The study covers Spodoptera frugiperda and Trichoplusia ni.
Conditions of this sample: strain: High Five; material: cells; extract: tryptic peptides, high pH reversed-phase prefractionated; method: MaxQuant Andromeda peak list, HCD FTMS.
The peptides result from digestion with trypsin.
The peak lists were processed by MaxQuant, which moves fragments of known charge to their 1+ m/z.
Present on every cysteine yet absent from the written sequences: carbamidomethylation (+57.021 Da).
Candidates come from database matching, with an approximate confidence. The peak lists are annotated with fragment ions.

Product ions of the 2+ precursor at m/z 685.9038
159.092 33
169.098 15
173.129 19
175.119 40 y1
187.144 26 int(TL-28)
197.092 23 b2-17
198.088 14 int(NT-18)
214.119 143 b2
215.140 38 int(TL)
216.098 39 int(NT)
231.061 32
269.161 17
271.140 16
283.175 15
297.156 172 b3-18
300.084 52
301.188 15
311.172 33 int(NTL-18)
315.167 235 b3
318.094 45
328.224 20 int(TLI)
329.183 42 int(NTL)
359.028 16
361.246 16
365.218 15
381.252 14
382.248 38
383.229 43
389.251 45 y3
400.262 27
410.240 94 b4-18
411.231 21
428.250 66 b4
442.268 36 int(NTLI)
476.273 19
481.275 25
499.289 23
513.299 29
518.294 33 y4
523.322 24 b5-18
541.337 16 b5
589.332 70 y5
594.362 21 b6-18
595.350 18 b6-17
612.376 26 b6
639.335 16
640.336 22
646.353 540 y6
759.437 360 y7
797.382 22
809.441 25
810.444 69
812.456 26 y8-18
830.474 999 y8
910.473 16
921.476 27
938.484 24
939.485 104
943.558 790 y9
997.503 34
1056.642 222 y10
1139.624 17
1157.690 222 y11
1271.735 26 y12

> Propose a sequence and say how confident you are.
VNTLIALGAETIR (99%)

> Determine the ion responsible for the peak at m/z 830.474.
The peak at m/z 830.474 belongs to y8, i.e. the last 8 residues (ALGAETIR), charge 1+.